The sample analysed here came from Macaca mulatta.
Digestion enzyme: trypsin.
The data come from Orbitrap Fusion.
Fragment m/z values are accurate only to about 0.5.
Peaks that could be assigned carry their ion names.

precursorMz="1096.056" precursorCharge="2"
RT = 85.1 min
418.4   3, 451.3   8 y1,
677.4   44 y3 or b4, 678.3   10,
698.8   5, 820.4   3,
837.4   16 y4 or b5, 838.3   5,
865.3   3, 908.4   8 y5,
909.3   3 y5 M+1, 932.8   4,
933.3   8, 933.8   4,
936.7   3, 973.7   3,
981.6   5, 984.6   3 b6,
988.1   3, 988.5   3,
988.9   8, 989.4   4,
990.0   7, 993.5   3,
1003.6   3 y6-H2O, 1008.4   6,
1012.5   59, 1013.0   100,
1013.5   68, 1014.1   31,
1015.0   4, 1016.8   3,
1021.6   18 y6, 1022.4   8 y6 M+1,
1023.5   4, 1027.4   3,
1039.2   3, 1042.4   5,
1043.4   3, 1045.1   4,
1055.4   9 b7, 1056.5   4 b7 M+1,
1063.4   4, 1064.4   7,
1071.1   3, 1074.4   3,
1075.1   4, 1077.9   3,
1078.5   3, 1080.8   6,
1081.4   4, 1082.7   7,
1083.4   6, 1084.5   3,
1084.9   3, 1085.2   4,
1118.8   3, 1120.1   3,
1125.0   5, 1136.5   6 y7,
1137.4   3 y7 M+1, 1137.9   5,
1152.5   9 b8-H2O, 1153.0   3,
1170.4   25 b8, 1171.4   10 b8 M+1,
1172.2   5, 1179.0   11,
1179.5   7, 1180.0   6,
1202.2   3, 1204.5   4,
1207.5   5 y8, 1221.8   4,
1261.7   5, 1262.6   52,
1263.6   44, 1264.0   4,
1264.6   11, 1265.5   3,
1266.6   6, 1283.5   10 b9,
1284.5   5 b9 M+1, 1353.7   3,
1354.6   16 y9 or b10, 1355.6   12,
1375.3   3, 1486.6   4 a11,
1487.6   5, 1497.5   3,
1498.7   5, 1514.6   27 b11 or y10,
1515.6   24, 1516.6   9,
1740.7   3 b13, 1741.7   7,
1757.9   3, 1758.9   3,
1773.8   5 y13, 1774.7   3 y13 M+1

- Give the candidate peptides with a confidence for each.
  1) [TMTpro]-LSGDC[Carbamidomethyl]FADLAC[Carbamidomethyl]PEK[TMTpro]: high, 99%

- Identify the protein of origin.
  Slit homolog 2 protein (SLIT2, F7H9D1), residues 496 to 509; the same sequence is also encoded elsewhere (other genes: 1).

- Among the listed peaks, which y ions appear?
  y1, y5, y6, y7, y8 and y13.

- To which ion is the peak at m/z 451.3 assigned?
  Identity of m/z 451.3: y1 - the last residue (K), charge 1+.